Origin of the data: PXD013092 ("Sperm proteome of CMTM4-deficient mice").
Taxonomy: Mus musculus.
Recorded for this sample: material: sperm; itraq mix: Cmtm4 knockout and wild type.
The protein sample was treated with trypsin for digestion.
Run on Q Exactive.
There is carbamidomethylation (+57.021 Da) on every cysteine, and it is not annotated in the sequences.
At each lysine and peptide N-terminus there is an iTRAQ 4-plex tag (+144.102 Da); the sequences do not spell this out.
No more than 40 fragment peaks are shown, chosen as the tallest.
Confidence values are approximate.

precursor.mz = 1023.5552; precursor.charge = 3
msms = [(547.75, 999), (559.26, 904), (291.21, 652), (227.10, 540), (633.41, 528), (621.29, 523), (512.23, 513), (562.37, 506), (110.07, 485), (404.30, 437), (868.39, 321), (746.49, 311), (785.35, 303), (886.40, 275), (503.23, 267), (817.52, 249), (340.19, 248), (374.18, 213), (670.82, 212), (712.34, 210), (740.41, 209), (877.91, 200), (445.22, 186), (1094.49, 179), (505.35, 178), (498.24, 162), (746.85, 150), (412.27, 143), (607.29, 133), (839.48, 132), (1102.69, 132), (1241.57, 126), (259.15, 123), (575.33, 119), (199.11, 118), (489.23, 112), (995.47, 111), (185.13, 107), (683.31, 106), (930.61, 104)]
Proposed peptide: NDANPETHAFVTSPEIVTALAIAGTLK
P(correct): 99%
Lower-ranked matches: nothing close
Theoretical neutral mass: 3067.6433 Da | Mass error: +0.1 ppm | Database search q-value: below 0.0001 | Taxon: Mus musculus | Observed mass: 3067.644 Da
Matched peaks:
  547.75 b9^2+
  559.26 b4
  291.21 y1
  227.10 int. PE
  633.41 y5
  621.29 b10^2+
  512.23 b8^2+
  562.37 y4
  110.07 H immonium
  404.30 y2
  868.39 b7-H2O
  746.49 y6
  785.35 b6
  886.40 b7
  503.23 b8-H2O^2+
  817.52 y7
  340.19 int. PEI
  374.18 b2
  670.82 b11^2+
  712.34 b12-H2O^2+
  877.91 b15^2+
  445.22 b3
  1094.49 b9
  505.35 y3
  1102.69 y10
  1241.57 b10
  259.15 b1
  199.11 int. PE-CO
  185.13 int. AL
  683.31 int. PETHAF
  930.61 y8